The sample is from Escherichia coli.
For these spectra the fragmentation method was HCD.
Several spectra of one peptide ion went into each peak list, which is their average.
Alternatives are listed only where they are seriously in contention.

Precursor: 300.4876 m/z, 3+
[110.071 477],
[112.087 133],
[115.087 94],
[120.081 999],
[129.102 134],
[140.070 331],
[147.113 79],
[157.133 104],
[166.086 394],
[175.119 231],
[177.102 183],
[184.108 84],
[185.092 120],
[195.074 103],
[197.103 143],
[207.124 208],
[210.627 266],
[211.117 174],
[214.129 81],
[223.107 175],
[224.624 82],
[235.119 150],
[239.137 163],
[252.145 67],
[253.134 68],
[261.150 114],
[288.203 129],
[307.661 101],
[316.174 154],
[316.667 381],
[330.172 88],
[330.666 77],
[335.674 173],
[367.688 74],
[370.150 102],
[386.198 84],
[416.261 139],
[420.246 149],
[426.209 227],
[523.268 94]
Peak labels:
| m/z | ion |
|---|---|
| 166.086 | y1 +F |
| 223.107 | y2 +G |
| 335.674 | y6++ |
| 386.198 | y7++ +T |
| 367.688 | b7++ |
| 426.209 | b4-NH3 |
| 330.172 | b6-H2O++ |
| 330.666 | b6-NH3++ |
| 207.124 | internal PH-CO |
| 214.129 | internal GR |
| 235.119 | internal PH |
| 110.071 | Imm-H |
| 112.087 | Imm-R-NH3 |
| 120.081 | Imm-F |
Shortlist:
- QTGRPHGF (confidence 0.99)
Mods: none | Cleavages seen: 4 of 7 | Source protein: Small ribosomal subunit protein uS14 (rpsN, P0AG59) | Location: 66-73 | Species: Escherichia coli | Stretches of unproven order: G3-H6